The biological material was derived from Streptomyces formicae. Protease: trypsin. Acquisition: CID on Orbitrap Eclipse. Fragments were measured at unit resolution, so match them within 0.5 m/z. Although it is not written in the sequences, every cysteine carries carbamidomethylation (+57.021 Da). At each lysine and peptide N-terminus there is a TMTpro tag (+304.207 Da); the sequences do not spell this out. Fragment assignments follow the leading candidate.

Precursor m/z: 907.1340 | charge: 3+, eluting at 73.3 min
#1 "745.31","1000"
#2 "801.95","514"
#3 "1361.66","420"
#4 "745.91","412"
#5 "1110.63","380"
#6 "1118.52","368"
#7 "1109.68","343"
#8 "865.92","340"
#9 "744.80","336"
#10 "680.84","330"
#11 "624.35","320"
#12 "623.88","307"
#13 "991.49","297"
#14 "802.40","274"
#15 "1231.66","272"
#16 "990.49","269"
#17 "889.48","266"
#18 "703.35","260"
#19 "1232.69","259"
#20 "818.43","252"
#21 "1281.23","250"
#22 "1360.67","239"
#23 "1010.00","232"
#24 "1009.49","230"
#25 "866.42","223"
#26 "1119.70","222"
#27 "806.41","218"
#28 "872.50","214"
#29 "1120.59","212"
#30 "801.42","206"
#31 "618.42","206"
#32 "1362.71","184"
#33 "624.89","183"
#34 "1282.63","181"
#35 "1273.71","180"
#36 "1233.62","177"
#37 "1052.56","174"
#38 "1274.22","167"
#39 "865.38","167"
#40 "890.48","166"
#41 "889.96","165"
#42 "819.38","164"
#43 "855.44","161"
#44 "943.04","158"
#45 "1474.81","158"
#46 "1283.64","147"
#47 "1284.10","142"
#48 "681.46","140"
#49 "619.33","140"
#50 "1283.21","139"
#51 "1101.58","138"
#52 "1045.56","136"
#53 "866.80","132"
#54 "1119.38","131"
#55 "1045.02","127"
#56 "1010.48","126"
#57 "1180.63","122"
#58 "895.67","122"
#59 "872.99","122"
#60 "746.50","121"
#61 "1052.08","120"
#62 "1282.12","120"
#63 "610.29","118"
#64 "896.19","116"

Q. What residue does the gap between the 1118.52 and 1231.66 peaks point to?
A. The gap equals 113.14 and corresponds to leucine or isoleucine (L/I), which has a residue mass of 113.08.

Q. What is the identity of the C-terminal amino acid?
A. Arginine, written R.

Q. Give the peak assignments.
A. 703.35 (y7), 818.43 (y8 +D), 889.48 (y9 +A), 990.49 (y10 +T), 1118.52 (y11 +Q), 1231.66 (y12 +I), 1360.67 (y13 +E), 680.84 (y13(2+)), 806.41 (y15(2+) +HL), 618.42 (b3 +VVD), 623.88 (b9(2+)), 745.31 (b11(2+) +LE), 865.92 (b13(2+) +IQ), 1009.49 (b16(2+) +TAD), 1045.02 (b17(2+) +A), 1101.58 (y11-17), 801.42 (b12(2+) or y8-17), 819.38 (y8+i), 1119.38 (y11+i), 1232.69 (y12+i)

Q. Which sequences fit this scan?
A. VVDAYGAEHLEIQTADATAVADR
Match confidence: 99%

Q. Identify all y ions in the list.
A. y7, y8, y9, y10, y11, y12, y13 and y15.

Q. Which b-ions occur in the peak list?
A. b3, b9, b11, b13, b16 and b17.

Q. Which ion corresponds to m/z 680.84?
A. m/z 680.84 is labelled y13(2+), which refers to the last 13 residues (EIQTADATAVADR), charge 2+.

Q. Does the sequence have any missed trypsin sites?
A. Count: 0.